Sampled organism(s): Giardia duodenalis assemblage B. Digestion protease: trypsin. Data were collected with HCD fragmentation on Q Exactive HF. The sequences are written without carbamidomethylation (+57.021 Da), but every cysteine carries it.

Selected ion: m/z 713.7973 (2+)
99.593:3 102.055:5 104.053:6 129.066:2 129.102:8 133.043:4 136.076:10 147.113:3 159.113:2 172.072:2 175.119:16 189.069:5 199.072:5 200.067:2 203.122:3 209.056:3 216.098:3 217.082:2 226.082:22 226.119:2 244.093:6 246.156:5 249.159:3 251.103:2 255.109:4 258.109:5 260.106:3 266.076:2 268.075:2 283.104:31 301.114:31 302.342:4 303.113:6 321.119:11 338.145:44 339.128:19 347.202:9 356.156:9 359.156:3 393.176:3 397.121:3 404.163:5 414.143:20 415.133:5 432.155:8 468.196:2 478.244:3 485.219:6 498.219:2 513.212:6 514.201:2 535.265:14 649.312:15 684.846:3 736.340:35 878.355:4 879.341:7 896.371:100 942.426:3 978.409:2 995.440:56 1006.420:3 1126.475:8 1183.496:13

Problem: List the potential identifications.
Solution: ENGMVCSNGMTAR
Certainty: near certain, 99%
Other candidates: n/a

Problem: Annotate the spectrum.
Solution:
102.055	a1
104.053	immonium M
133.043	immonium C(cam)
172.072	int(NG)
175.119	y1
189.069	int(GM)
216.098	a2
226.082	b2-H2O
244.093	b2
246.156	y2
260.106	int(VC)
283.104	b3-H2O
301.114	b3
303.113	int(NGM)
347.202	y3
414.143	b4-H2O
432.155	b4
478.244	y4
498.219	y9^2+
513.212	b5-H2O
514.201	b5-NH3
535.265	y5
649.312	y6
736.340	y7
878.355	y8-H2O
879.341	y8-NH3
896.371	y8
978.409	y9-NH3
995.440	y9
1126.475	y10
1183.496	y11

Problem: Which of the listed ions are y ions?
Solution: y1, y2, y3, y4, y5, y6, y7, y8, y9, y10 and y11.